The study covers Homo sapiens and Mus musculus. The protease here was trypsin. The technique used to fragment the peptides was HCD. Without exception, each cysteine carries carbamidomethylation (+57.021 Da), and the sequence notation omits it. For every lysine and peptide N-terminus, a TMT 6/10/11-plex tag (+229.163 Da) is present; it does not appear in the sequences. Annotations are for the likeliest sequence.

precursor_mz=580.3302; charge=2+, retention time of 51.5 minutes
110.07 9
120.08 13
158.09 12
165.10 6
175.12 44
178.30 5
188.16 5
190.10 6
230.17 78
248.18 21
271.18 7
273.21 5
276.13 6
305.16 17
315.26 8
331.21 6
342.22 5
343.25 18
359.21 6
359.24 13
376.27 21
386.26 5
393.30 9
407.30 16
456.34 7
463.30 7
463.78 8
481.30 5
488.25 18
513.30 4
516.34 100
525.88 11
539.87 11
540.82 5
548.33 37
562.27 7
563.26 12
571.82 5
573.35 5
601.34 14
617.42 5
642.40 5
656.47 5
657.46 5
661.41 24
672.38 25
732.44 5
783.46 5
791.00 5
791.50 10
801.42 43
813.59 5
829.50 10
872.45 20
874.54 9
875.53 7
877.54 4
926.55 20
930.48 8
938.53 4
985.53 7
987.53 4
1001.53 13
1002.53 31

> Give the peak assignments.
175.12 y1 +R; 359.24 y3 +AL; 359.21 b1 +E; 488.25 b2 +E; 601.34 b3 +L; 672.38 b4 +A; 801.42 b5 +E; 872.45 b6 +A; 985.53 b7 +L; 158.09 y1-NH3; 271.18 y2-NH3; 342.22 y3-NH3; 331.21 a1; 573.35 a3; 571.82 prec-NH3++; 230.17 tag ion

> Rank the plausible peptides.
EELAEALR (confidence 98%)
Further peaks fit a co-eluting peptide: LIKPPAPTSK (3+, m/z 580.38): 376.27 y1; 456.34 b2; 463.30 y2; 661.41 y4; 732.44 y5; 813.59 b3; 829.50 y6; 926.55 y7